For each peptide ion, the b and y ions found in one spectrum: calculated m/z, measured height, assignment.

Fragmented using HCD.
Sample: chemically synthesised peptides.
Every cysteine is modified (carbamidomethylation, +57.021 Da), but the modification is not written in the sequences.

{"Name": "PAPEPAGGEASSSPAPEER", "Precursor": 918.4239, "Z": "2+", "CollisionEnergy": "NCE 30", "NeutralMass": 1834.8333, "mz_array": [169.097,175.119,266.150,304.162,395.193,492.245,530.257,563.282,601.294,620.304,637.286,677.325,698.347,721.331,785.379,785.853,806.368,834.379,869.898,872.411,877.405,959.443,1030.480,1138.501,1159.523,1216.544,1273.566,1306.591,1344.603,1441.655,1570.698,1667.751], "intensity_array": [15,4,3,6,25,1,10,2,1,2,1,1,15,100,7,3,2,92,16,7,1,11,12,3,3,7,14,1,6,51,4,5], "label": ["b2","y1","b3","y2","b4","b5","y4","b6","y5","b7","y13^2","b8","y6","y15^2","y7","y16^2","b9","y17^2","y18^2","y8","b10","y9","y10","b13","y11","y12","y13","b15","y14","y15","y16","y17"]}

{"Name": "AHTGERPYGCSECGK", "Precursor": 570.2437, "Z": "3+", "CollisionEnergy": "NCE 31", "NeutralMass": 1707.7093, "mz_array": [147.113,204.134,209.103,310.151,326.662,364.165,367.172,493.208,496.215,529.208,565.246,580.240,607.258,608.762,671.779,673.283,700.290,740.270,750.814,753.298,781.809,797.292,819.343,1057.408], "intensity_array": [6,12,59,7,1,15,1,5,1,2,14,2,3,3,2,4,28,1,100,2,3,3,1,3], "label": ["y1","y2","b2","b3","b6^2","y3","b4","y4","b5","y9^2","b10^2","y5","y10^2","b11^2","y11^2","b12^2","y12^2","y6","y13^2","b13^2","b14^2","y7","y14^2","y9"]}

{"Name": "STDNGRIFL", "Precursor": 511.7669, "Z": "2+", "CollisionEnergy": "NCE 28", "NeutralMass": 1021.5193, "mz_array": [132.102,189.087,279.170,304.114,316.143,372.685,417.727,418.157,446.220,468.251,548.355,605.377,631.279,719.420,744.363,834.447,891.432,935.495], "intensity_array": [18,29,19,4,2,3,1,2,3,4,3,20,11,38,23,100,17,3], "label": ["y1","b2","y2","b3","b6^2","b7^2","y7^2","b4","b8^2","y8^2","y4","y5","b6","y6","b7","y7","b8","y8"]}

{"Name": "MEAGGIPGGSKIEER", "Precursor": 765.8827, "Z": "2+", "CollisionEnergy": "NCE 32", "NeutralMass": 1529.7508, "mz_array": [175.119,261.090,304.162,332.127,446.170,486.759,559.254,635.841,875.458,972.511,1199.638,1270.675], "intensity_array": [6,8,2,2,10,16,3,3,5,100,2,3], "label": ["y1","b2","y2","b3","b5","y9^2","b6","y13^2","y8","y9","y12","y13"]}

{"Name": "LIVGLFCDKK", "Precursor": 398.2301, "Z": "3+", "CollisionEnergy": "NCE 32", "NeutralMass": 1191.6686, "mz_array": [138.108,147.113,227.175,275.208,349.171,383.265,390.235,405.713,434.223,483.758,540.299,550.265,697.334,810.418,867.439,966.508], "intensity_array": [2,17,32,62,16,3,22,13,26,11,1,53,87,19,100,7], "label": ["y2^2","y1","b2","y2","y5^2","b4","y3","y6^2","y7^2","y8^2","y9^2","y4","y5","y6","y7","y8"]}

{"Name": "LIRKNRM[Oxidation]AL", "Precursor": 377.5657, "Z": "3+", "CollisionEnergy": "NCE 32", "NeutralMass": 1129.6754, "mz_array": [132.102,203.139,227.175,313.211,391.261,452.761,464.779,500.298,506.276,509.303,511.371,620.318,748.413], "intensity_array": [31,8,4,4,34,50,15,18,3,100,4,6,5], "label": ["y1","y2","b2","b5^2","b6^2","y7^2","b7^2","b8^2","y4","y8^2","b4","y5","y6"]}

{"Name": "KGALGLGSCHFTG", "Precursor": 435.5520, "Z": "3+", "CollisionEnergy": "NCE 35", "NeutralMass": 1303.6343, "mz_array": [177.087,186.124,257.161,354.642,370.245,427.266,461.214,491.250,540.350,597.372,621.245,708.277,765.298,844.435], "intensity_array": [9,3,6,2,8,100,8,3,11,7,7,5,15,6], "label": ["y2","b2","b3","y6^2","b4","b5","y4","b10^2","b6","b7","y5","y6","y7","b9"]}

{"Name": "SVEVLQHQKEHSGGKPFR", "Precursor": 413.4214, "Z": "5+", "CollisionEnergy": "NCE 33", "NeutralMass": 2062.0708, "mz_array": [175.119,183.117,187.108,202.124,210.124,322.187,331.193,374.709,419.240,443.238,469.913,487.248,506.255,507.759,550.294,571.807,581.304,583.317,604.357,626.331,635.836,661.378,704.366,748.410,885.469], "intensity_array": [45,46,37,5,29,22,6,23,100,21,53,11,8,19,49,19,9,11,13,9,11,30,31,45,10], "label": ["y1","y4^3","b2","y5^3","y3^2","y2","y6^2","y7^2","y3","y8^2","y12^3","b13^3","b14^3","y9^2","y14^3","y10^2","b16^3","y15^3","y5","y16^3","y11^2","y6","y12^2","y7","y8"]}

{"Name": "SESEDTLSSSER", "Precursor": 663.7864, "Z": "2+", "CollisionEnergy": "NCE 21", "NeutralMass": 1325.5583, "mz_array": [175.119,217.082,304.114,304.162,391.194,433.157,478.226,555.749,565.258,678.342,762.315,779.389,849.347,894.416,1023.459,1110.491], "intensity_array": [21,86,21,12,18,24,33,60,100,53,22,40,17,56,31,76], "label": ["y1","b2","b3","y2","y3","b4","y4","y10^2","y5","y6","b7","y7","b8","y8","y9","y10"]}

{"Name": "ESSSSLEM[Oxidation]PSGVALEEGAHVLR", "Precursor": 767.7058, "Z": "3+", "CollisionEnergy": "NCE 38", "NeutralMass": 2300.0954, "mz_array": [175.119,217.082,262.669,288.203,298.187,304.114,326.698,387.271,391.219,455.741,512.283,524.330,547.801,591.262,595.367,597.336,625.846,652.389,669.362,717.889,781.432,791.406,910.474,912.470,1023.558,1094.595,1193.664,1250.685,1337.717,1434.770], "intensity_array": [44,23,9,31,3,7,3,27,5,8,12,35,13,2,14,2,5,87,5,31,77,3,94,10,63,100,13,31,23,57], "label": ["y1","b2","y4^2","y2","y5^2","b3","y6^2","y3","y7^2","y8^2","y9^2","y4","y10^2","b6","y5","y11^2","y12^2","y6","y13^2","y14^2","y7","y15^2","y8","y17^2","y9","y10","y11","y12","y13","y14"]}

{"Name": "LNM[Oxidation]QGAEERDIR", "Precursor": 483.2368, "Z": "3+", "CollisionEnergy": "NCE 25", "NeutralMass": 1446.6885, "mz_array": [175.119,228.134,288.203,344.690,375.170,409.212,444.730,473.241,503.228,523.240,537.270,580.754,610.788,667.810,760.329], "intensity_array": [3,20,63,14,8,3,5,44,1,1,40,17,100,89,1], "label": ["y1","b2","y2","y5^2","b3","y6^2","y7^2","y8^2","b4","b9^2","y9^2","b10^2","y10^2","y11^2","b7"]}

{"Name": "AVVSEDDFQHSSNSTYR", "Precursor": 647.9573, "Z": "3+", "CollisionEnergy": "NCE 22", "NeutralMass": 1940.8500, "mz_array": [171.113,175.119,270.181,338.182,357.213,439.230,476.218,486.256,526.262,540.247,564.751,601.283,613.781,640.305,651.784,671.295,708.805,716.310,727.337,728.808,793.329,814.369,836.845,863.378,886.380,935.914,951.428,1079.486,1226.555], "intensity_array": [38,1,11,1,2,1,1,1,1,1,1,1,2,1,1,4,1,1,1,12,18,2,89,1,100,1,1,1,1], "label": ["b2","y1","b3","y2","b4","y3","y8^2","b5","y4","y9^2","b10^2","b6","y10^2","y5","b12^2","y11^2","b13^2","b7","y6","y12^2","y13^2","y7","y14^2","b8","y15^2","y16^2","y8","y9","y10"]}